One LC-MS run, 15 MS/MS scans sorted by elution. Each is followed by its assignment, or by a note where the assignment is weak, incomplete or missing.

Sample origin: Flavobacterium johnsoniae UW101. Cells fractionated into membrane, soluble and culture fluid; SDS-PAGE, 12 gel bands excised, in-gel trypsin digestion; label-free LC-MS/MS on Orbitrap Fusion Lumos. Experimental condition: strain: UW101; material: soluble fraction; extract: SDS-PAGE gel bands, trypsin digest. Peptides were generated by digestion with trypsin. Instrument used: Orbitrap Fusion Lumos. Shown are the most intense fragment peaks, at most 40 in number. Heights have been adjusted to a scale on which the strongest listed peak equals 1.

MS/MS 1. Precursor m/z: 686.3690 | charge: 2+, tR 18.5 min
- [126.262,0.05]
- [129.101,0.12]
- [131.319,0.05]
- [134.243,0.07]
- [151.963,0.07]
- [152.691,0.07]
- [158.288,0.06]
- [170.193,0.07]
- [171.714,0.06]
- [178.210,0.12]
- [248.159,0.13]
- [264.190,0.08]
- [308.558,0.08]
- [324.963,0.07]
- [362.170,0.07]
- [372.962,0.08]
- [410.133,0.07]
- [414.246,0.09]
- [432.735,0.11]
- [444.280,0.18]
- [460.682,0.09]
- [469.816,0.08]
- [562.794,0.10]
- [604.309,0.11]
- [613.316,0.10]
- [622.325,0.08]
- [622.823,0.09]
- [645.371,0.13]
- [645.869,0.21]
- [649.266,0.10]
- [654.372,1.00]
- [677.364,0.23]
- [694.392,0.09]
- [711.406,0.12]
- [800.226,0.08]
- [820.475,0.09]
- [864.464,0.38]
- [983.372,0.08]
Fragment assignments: 248.159 [y(2) +TK] | 622.325 [y(10)²⁺] | 414.246 [b(3) +KRE] | 711.406 [b(6) +PIS] | 864.464 [b(7) +H(ox)] | 432.735 [b(7)²⁺] | 562.794 [b(9)²⁺ +IM(ox)] | 613.316 [b(10)²⁺ +T] | 129.101 [y(1)-H2O] | 444.280 [y(4)-CH4SO] | 694.392 [b(6)-NH3] | 604.309 [b(10)-H2O²⁺] | 654.372 [precursor-CH4SO²⁺] | 677.364 [precursor-H2O²⁺] | 362.170 [IM(ox)T internal] | 622.823 [y(10)²⁺ iso1]
Likeliest peptide: KREPISH(ox)IM(ox)TK
Confidence in the match: 60%
Alternative assignments: KREP(ox)ISHIM(ox)TK - 5%; another sequence or form - 35%

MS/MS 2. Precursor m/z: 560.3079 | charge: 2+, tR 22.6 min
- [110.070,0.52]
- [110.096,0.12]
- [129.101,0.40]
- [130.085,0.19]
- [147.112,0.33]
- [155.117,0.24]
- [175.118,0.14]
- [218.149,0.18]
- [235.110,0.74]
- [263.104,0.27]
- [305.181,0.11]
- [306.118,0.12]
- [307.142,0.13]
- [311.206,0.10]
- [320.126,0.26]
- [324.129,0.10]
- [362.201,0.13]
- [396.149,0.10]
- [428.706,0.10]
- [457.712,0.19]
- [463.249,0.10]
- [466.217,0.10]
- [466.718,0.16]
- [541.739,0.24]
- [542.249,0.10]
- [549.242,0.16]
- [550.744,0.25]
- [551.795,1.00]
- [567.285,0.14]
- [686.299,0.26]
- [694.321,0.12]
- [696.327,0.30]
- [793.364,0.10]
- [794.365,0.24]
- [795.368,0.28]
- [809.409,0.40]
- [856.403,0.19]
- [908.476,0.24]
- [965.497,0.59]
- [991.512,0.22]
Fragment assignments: 175.118 [y(1) +R] | 567.285 [y(4) +QTY] | 696.327 [y(5) +E] | 809.409 [y(6) +I] | 908.476 [y(7) +V] | 965.497 [y(8) +G] | 155.117 [b(1) +(+26)-K] | 311.206 [b(3) +GV] | 551.795 [precursor-NH3²⁺]
Likeliest peptide: (+26)-KGVIEQTYR
Confidence in the match: 85%
Alternative assignments: another sequence or form - 15%
From protein: sulfate adenylyltransferase (Fjoh_1503, A5FJT5)

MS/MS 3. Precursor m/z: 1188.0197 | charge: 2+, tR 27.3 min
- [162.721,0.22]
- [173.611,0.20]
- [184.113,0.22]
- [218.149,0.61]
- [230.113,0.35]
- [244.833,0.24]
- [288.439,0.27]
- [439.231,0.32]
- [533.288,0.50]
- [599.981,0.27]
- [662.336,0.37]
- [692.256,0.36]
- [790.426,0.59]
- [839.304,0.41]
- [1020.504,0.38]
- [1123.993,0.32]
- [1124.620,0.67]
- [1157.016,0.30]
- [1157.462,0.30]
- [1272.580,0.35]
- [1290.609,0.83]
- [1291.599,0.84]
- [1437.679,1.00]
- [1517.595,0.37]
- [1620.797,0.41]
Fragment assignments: 218.149 [y(2) +AK] | 533.288 [y(5) +SEV] | 662.336 [y(6) +E] | 790.426 [y(7) +K] | 1290.609 [y(12)] | 1437.679 [y(13) +F] | 230.113 [b(3) +SAA] | 692.256 [b(8)] | 839.304 [b(9) +M(ox)]
Likeliest peptide: SAAC(cam)SSGAM(ox)VFGDVNDKESEVAK
Confidence in the match: 90%
Alternative assignments: none found
From protein: 4Fe-4S ferredoxin, iron-sulfur binding domain protein (Fjoh_1635, A5FJF2); Termini: one end was not made by the enzyme

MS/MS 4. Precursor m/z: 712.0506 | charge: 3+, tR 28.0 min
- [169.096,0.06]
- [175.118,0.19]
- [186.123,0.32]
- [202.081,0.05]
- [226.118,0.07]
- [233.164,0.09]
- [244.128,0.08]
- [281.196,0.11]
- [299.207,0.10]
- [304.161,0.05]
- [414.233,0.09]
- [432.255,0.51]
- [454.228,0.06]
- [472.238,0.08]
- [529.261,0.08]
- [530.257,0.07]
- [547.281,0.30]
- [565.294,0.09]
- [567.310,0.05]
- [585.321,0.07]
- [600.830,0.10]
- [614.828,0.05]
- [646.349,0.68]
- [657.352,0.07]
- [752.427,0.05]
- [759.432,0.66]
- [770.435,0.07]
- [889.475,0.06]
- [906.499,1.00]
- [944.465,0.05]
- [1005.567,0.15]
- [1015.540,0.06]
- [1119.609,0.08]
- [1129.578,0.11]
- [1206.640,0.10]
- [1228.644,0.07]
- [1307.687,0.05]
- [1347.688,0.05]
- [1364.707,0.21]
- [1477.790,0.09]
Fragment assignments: 175.118 [y(1) +R] | 1015.540 [y(9)] | 600.830 [y(11)²⁺ +GK]
Likeliest peptide: GLWYKSPTGKIIDADELAR via the M+1 peak
Confidence in the match: 45%
Alternative assignments: another sequence or form - 55%

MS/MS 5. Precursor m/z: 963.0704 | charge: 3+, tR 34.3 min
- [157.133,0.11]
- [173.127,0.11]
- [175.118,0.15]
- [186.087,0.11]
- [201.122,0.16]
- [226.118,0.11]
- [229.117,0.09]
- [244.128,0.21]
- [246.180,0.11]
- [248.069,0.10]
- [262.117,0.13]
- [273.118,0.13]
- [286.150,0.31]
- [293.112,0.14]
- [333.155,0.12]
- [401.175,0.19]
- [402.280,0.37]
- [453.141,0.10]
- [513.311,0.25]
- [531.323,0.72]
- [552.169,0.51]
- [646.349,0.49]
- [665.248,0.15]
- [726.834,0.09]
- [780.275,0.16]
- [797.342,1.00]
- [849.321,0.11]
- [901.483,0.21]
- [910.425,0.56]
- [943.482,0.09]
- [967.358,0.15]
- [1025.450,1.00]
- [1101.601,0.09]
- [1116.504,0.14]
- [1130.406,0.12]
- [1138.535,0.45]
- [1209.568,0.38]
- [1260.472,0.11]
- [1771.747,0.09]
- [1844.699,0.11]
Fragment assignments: 246.180 [y(2) +VK] | 402.280 [y(3) +R] | 531.323 [y(4) +E] | 646.349 [y(5) +D] | 797.342 [y(6) +C(triox)] | 910.425 [y(7) +L] | 1025.450 [y(8) +D] | 1138.535 [y(9) +I] | 1209.568 [y(10) +A] | 244.128 [b(2) +DK] | 967.358 [b(8)] | 513.311 [y(4)-H2O] | 726.834 [y(12)-H2O²⁺] | 226.118 [b(2)-H2O] | 186.087 [AN internal] | 201.122 [ID-CO internal] | 229.117 [ID internal] | 248.069 [C(cam)S internal] | 262.117 [NF internal] | 273.118 [SAN internal] | 286.150 [ER internal] | 293.112 [YE internal] | 333.155 [ANF internal] | 401.175 [DER internal] | 453.141 [C(cam)YE internal] | 552.169 [C(triox)DER internal]
Likeliest peptide: DKNTTC(cam)SC(cam)YESANFAIDLC(triox)DERVK
Confidence in the match: 90%
Alternative assignments: none found
From protein: Uncharacterized protein (Fjoh_5040, A5F9T6)

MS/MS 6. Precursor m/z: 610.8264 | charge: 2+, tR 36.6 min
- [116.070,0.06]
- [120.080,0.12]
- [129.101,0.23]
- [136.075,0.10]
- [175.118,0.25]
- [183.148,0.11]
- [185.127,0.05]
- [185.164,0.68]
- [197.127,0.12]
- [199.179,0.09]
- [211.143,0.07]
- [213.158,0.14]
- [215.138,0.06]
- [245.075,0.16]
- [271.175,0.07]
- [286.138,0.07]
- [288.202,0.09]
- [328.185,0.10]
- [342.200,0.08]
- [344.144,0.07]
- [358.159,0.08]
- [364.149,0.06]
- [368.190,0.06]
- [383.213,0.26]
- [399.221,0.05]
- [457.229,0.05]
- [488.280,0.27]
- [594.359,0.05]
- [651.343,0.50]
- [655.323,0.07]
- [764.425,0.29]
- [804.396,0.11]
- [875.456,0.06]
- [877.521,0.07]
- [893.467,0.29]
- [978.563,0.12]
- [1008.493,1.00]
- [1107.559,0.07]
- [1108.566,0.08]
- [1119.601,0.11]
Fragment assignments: 175.118 [y(1) +R] | 288.202 [y(2) +I] | 488.280 [y(4) +GE(me)] | 651.343 [y(5) +Y] | 764.425 [y(6) +L] | 893.467 [y(7) +E] | 1008.493 [y(8) +D] | 1107.559 [y(9) +V] | 213.158 [b(2) +LV] | 328.185 [b(3) +D] | 457.229 [b(4) +E] | 271.175 [y(2)-NH3] | 875.456 [y(7)-H2O] | 185.164 [a(2)] | 245.075 [DE internal] | 344.144 [VDE internal] | 358.159 [DEL internal] | 364.149 [YGE(me) internal] | 136.075 [Y immonium] | 1108.566 [y(9) iso1]
Likeliest peptide: LVDELYGE(me)IR
Confidence in the match: 90%
Alternative assignments: none found
From protein: 2OG-Fe(II) oxygenase (Fjoh_2839, A5FG14)

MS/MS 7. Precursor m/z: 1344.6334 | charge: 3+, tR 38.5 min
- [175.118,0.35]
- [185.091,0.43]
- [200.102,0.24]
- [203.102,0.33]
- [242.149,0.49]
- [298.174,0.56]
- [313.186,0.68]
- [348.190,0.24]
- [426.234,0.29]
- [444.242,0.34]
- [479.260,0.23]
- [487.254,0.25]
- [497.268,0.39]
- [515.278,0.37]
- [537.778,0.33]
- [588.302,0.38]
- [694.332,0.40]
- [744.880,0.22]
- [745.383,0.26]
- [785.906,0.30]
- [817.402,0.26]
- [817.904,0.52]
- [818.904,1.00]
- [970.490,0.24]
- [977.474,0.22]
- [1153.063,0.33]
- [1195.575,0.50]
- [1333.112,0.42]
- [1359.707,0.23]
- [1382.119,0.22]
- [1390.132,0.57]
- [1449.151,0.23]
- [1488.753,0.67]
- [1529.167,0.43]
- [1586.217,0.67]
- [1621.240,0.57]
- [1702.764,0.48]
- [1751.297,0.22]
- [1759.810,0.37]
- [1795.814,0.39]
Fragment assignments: 175.118 [y(1) +R] | 487.254 [y(8)²⁺] | 537.778 [y(9)²⁺ +T] | 588.302 [y(10)²⁺ +T] | 1359.707 [y(12) +AI] | 1488.753 [y(13) +E] | 744.880 [y(13)²⁺] | 1195.575 [y(21)²⁺] | 1333.112 [y(23)²⁺ +C(cam)N(deam)] | 1390.132 [y(24)²⁺ +N] | 1529.167 [y(26)²⁺ +YD] | 1621.240 [y(28)²⁺ +AI] | 1702.764 [y(29)²⁺ +Y] | 203.102 [b(2) +TT] | 444.242 [b(4) +LQ] | 515.278 [b(5) +A] | 185.091 [b(2)-H2O] | 298.174 [b(3)-H2O] | 426.234 [b(4)-H2O] | 497.268 [b(5)-H2O] | 200.102 [QA internal] | 242.149 [LQ internal] | 313.186 [LQA internal] | 348.190 [ALY internal] | 745.383 [y(13)²⁺ iso1]
Likeliest peptide: TTLQALYAIYDNC(cam)N(deam)SLHTNAYDEAITTPTEESVRR
Confidence in the match: 80%
Alternative assignments: another sequence or form - 20%

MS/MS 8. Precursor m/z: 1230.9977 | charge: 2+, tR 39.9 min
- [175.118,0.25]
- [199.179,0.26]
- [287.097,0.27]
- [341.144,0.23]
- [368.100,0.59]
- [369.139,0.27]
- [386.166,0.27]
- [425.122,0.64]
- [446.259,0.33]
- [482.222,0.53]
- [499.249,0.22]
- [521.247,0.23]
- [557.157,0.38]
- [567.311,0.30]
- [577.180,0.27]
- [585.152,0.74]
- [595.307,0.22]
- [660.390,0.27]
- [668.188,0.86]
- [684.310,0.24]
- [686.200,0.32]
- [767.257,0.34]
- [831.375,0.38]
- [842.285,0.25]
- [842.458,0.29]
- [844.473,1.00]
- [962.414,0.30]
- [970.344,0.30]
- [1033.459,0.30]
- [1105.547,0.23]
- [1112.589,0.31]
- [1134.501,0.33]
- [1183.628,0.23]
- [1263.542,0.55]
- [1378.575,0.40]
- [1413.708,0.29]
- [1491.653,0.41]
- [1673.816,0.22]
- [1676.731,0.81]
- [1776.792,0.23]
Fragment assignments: 175.118 [y(1) +R] | 521.247 [y(4) +MQS] | 684.310 [y(5) +Y] | 831.375 [y(6) +F] | 962.414 [y(7) +M] | 1033.459 [y(8) +A] | 1134.501 [y(9) +T] | 1263.542 [y(10) +E] | 1378.575 [y(11) +D] | 1491.653 [y(12) +L] | 1676.731 [y(14) +GQ] | 368.100 [b(3) +C(pyrocam)SH] | 425.122 [b(4) +G] | 585.152 [b(5) +C(cam)] | 686.200 [b(6) +T] | 842.285 [b(8) +VG] | 970.344 [b(9) +Q] | 668.188 [b(6)-H2O] | 767.257 [b(7)-H2O] | 557.157 [a(5)]
Likeliest peptide: C(pyrocam)SHGC(cam)TVGQLDETAMFYMQSR
Confidence in the match: 70%
Alternative assignments: another sequence or form - 30%

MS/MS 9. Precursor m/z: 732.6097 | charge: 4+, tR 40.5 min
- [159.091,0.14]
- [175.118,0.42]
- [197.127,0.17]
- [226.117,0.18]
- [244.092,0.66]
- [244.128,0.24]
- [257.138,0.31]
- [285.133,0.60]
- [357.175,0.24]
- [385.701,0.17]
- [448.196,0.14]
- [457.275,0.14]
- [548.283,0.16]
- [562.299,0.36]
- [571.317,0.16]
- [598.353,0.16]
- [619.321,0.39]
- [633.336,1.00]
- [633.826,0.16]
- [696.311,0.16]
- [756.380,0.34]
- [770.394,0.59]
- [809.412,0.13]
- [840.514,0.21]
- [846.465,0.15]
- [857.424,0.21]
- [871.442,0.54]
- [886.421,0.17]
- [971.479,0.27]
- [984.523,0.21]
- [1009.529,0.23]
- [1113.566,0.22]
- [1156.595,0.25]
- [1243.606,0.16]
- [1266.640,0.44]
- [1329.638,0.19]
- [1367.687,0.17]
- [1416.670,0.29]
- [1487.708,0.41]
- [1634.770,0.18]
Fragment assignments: 175.118 [y(1) +R] | 562.299 [y(4) +MLE(me)] | 633.336 [y(5) +A] | 770.394 [y(6) +H] | 385.701 [y(6)²⁺] | 871.442 [y(7) +T] | 984.523 [y(8) +L] | 1113.566 [y(9) +E] | 1329.638 [y(11) +SE] | 1416.670 [y(12) +S] | 1487.708 [y(13) +A] | 1634.770 [y(14) +F] | 886.421 [y(15)²⁺ +H] | 244.128 [b(2) +KD] | 598.353 [b(5) +QLL] | 846.465 [b(7) +FT] | 1009.529 [b(8) +Y] | 1156.595 [b(9) +F] | 756.380 [b(12)²⁺ +HFA] | 548.283 [y(9)-H2O²⁺] | 226.117 [b(2)-H2O] | 244.092 [DQ internal] | 257.138 [FH-CO internal] | 285.133 [FH internal] | 357.175 [DQL internal] | 448.196 [YFH internal]
Likeliest peptide: KDQLLFTYFHFASSEELTHAMLE(me)R
Confidence in the match: 85%
Alternative assignments: another sequence or form - 15%
From protein: Alanine dehydrogenase (Fjoh_0022, A5FP13)

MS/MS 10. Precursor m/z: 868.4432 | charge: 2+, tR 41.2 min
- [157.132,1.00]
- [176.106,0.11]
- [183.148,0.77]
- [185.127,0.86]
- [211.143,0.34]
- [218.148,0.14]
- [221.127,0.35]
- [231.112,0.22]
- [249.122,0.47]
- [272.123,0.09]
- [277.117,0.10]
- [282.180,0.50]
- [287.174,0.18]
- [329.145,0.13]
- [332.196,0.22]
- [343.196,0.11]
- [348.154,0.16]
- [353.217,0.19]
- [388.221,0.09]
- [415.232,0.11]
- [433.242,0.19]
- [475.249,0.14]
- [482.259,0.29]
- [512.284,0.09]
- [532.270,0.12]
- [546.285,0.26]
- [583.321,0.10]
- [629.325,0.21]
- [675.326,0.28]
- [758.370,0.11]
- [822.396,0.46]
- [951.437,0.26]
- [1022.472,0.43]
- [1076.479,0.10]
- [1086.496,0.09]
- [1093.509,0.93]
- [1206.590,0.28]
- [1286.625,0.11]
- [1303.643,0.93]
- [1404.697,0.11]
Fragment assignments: 218.148 [y(2) +AK] | 475.249 [y(4) +NE(me)] | 546.285 [y(5) +A] | 675.326 [y(6) +E] | 822.396 [y(7) +F] | 951.437 [y(8) +E] | 1022.472 [y(9) +A] | 1093.509 [y(10) +A] | 1206.590 [y(11) +I] | 1303.643 [y(12) +P] | 1404.697 [y(13) +T] | 185.127 [b(2) +AI] | 332.196 [b(3) +F] | 433.242 [b(4) +T] | 343.196 [y(3)-H2O] | 1076.479 [y(10)-NH3] | 1286.625 [y(12)-NH3] | 415.232 [b(4)-H2O] | 512.284 [b(5)-H2O] | 157.132 [a(2)] | 183.148 [PI-CO internal] | 211.143 [PI internal] | 221.127 [FT-CO internal] | 231.112 [FT-H2O internal] | 249.122 [FT internal] | 272.123 [AAE internal] | 277.117 [EF internal] | 282.180 [PIA internal] | 329.145 [ANE(me) internal] | 348.154 [AEF internal] | 353.217 [PIAA internal] | 482.259 [PIAAE internal] | 629.325 [PIAAEF internal]
Likeliest peptide: AIFTPIAAEFEANE(me)AK
Confidence in the match: 90%
Alternative assignments: none found
From protein: Isocitrate dehydrogenase [NADP] (Fjoh_2181, A5FHV4)

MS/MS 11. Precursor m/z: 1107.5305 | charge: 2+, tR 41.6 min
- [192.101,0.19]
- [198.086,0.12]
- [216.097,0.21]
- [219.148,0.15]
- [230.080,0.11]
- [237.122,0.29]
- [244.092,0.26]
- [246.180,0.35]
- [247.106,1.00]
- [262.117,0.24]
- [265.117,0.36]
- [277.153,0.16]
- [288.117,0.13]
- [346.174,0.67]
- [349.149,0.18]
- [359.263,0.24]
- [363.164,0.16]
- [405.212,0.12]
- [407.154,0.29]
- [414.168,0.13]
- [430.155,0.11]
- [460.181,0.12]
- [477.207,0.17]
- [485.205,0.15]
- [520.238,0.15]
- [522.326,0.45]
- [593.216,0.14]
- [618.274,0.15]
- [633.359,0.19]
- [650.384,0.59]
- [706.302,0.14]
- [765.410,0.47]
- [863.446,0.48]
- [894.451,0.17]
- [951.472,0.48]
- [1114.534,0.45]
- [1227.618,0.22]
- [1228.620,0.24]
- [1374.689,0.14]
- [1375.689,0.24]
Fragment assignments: 246.180 [y(2) +VK] | 359.263 [y(3) +L] | 522.326 [y(4) +Y] | 650.384 [y(5) +Q] | 765.410 [y(6) +N(deam)] | 894.451 [y(7) +E] | 951.472 [y(8) +G] | 1114.534 [y(9) +Y] | 1227.618 [y(10) +L] | 1374.689 [y(11) +F] | 265.117 [b(2) +YT] | 633.359 [y(5)-NH3] | 247.106 [b(2)-H2O] | 346.174 [b(3)-H2O] | 237.122 [a(2)] | 198.086 [SQ-H2O internal] | 216.097 [SQ internal] | 244.092 [N(deam)Q internal] | 262.117 [FN internal] | 277.153 [LY internal] | 349.149 [FNS internal] | 363.164 [SQF internal] | 405.212 [QYL internal] | 407.154 [N(deam)QY internal] | 430.155 [GEN(deam)Q internal] | 477.207 [FNSQ internal] | 520.238 [N(deam)QYL internal] | 1228.620 [y(10) iso1]
Likeliest peptide: YTVFNSQFLYGEN(deam)QYLVK
Confidence in the match: 98%
Alternative assignments: none found
From protein: Pyrrolo-quinoline quinone repeat domain-containing protein (Fjoh_0237, A5FNF3)

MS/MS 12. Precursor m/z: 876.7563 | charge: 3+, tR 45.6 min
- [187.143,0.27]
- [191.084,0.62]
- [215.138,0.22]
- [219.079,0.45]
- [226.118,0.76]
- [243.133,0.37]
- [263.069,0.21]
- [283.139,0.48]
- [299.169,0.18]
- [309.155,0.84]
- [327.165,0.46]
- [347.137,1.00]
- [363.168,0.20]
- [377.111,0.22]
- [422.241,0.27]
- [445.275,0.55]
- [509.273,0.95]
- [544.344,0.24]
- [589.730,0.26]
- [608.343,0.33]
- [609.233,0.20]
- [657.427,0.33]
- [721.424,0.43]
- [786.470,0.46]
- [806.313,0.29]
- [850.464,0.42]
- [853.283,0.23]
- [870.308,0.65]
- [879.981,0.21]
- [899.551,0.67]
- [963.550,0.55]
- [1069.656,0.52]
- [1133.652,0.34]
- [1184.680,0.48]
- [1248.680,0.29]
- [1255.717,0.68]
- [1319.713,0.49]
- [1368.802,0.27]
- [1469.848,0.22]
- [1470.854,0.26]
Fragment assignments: 422.241 [y(3) +M(ox)KK] | 509.273 [y(4) +S] | 608.343 [y(5) +V] | 721.424 [y(6) +L] | 850.464 [y(7) +E] | 963.550 [y(8) +L] | 1133.652 [y(10) +GI] | 1248.680 [y(11) +D] | 1319.713 [y(12) +A] | 879.981 [y(16)²⁺] | 870.308 [b(7)] | 445.275 [y(4)-CH4SO] | 544.344 [y(5)-CH4SO] | 657.427 [y(6)-CH4SO] | 786.470 [y(7)-CH4SO] | 899.551 [y(8)-CH4SO] | 1069.656 [y(10)-CH4SO] | 1184.680 [y(11)-CH4SO] | 1255.717 [y(12)-CH4SO] | 1368.802 [y(13)-CH4SO] | 1469.848 [y(14)-CH4SO] | 853.283 [b(7)-NH3] | 309.155 [PQT-H2O internal] | 327.165 [PQT internal] | 363.168 [SM(ox)K internal] | 1470.854 [y(14)-CH4SO iso1]
Likeliest peptide: MAQFDM(diox)NPQTIADGILELVSM(ox)KK
Confidence in the match: 25%
Alternative assignments: M(diox)AQFDMNPQTIADGILELVSM(ox)KK - 15%; another sequence or form - 60%

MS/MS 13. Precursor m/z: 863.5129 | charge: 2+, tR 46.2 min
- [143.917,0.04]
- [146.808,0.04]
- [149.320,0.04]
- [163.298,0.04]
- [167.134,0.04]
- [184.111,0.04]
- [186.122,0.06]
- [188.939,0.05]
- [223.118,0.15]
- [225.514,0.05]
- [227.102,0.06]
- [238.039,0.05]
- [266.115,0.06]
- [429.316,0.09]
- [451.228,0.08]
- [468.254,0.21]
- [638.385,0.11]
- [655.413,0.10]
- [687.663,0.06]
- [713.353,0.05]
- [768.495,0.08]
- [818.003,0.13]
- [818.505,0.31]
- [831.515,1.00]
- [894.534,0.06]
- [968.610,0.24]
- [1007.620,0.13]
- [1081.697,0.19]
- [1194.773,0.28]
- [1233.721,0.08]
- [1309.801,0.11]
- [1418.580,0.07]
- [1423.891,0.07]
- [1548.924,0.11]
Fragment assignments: 429.316 [y(3) +LLR(me2)] | 655.413 [y(5) +PE] | 768.495 [y(6) +L] | 968.610 [y(8) +TV] | 1081.697 [y(9) +I] | 1194.773 [y(10) +I] | 1309.801 [y(11) +D] | 186.122 [y(1)-NH3] | 638.385 [y(5)-NH3] | 468.254 [b(4)-CH4SO] | 894.534 [b(8)-CH4SO] | 1007.620 [b(9)-CH4SO] | 1233.721 [b(11)-CH4SO] | 831.515 [precursor-CH4SO²⁺]
Likeliest peptide: M(ox)RIDIITVLPELLR(me2)
Confidence in the match: 90%
Alternative assignments: none found
From protein: tRNA (guanine-N(1)-)-methyltransferase (trmD, A5FHV7)

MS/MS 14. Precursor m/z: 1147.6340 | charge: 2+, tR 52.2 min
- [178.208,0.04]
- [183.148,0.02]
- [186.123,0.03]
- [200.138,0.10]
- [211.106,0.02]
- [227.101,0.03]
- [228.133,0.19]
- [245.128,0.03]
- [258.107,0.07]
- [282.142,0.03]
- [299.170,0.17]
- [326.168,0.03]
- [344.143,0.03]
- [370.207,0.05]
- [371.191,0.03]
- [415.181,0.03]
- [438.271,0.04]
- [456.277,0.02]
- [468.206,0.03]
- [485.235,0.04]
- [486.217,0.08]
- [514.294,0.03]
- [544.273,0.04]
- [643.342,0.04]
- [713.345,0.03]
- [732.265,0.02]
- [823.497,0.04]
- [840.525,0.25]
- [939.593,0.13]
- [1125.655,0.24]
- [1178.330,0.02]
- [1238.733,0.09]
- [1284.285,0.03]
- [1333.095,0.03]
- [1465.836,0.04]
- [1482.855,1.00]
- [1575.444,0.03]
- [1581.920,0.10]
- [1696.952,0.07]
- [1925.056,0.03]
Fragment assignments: 840.525 [y(7)] | 939.593 [y(8) +V] | 1125.655 [y(10) +GE] | 1238.733 [y(11) +L] | 1482.855 [y(13) +PF] | 1581.920 [y(14) +V] | 1696.952 [y(15) +D] | 1925.056 [y(17) +DL] | 228.133 [b(2) +NL] | 299.170 [b(3) +A] | 370.207 [b(4) +A] | 485.235 [b(5) +D] | 713.345 [b(7) +LD] | 186.123 [y(1)-NH3] | 514.294 [y(4)-NH3] | 823.497 [y(7)-NH3] | 1465.836 [y(13)-NH3] | 211.106 [b(2)-NH3] | 282.142 [b(3)-NH3] | 468.206 [b(5)-NH3] | 200.138 [a(2)] | 245.128 [PF internal] | 258.107 [AAD internal] | 326.168 [EVP internal] | 344.143 [DLD internal] | 371.191 [LAAD internal] | 415.181 [ADLD internal] | 438.271 [PIVQ internal] | 544.273 [PFLGE internal] | 643.342 [PFLGEV internal]
Likeliest peptide: NLAADLDVPFLGEVPIVQSIR(me2)
Confidence in the match: 90%
Alternative assignments: none found
From protein: Iron-sulfur cluster carrier protein (Fjoh_1327, A5FKB6)

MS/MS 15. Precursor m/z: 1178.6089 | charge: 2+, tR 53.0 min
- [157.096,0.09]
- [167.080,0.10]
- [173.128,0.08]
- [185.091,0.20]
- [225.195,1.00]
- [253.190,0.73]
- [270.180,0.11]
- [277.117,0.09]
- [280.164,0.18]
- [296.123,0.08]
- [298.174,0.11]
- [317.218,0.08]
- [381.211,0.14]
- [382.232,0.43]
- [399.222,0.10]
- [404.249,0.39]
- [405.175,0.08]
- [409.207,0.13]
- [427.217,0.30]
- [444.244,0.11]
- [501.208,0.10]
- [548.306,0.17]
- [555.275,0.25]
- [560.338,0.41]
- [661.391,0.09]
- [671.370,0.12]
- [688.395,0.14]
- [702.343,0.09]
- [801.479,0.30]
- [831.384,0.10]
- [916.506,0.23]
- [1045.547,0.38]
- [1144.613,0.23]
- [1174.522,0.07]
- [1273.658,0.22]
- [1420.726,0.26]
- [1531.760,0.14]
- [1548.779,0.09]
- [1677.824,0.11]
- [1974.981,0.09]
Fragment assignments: 317.218 [y(3) +GLK] | 404.249 [y(4) +S] | 560.338 [y(6) +GV] | 688.395 [y(7) +Q] | 801.479 [y(8) +L] | 916.506 [y(9) +D] | 1045.547 [y(10) +E] | 1144.613 [y(11) +V] | 1273.658 [y(12) +E] | 1420.726 [y(13) +F] | 1548.779 [y(14) +Q] | 1677.824 [y(15) +E] | 1974.981 [y(18) +PSI] | 253.190 [b(2) +(+26)-IL] | 382.232 [b(3) +E] | 671.370 [y(7)-NH3] | 1531.760 [y(14)-NH3] | 548.306 [b(5)-H2O] | 661.391 [b(6)-H2O] | 225.195 [a(2)] | 157.096 [GV internal] | 167.080 [PS-H2O internal] | 185.091 [PS internal] | 277.117 [FE internal] | 280.164 [PSI-H2O internal] | 298.174 [PSI internal] | 405.175 [EQF internal] | 427.217 [LEPS internal] | 555.275 [PSIEQ internal] | 702.343 [PSIEQF internal]
Likeliest peptide: (+26)-ILEPSIEQFEVEDLQGVSGLK
Confidence in the match: 85%
Alternative assignments: another sequence or form - 15%
From protein: GAF domain-containing protein (Fjoh_4927, A5FA41)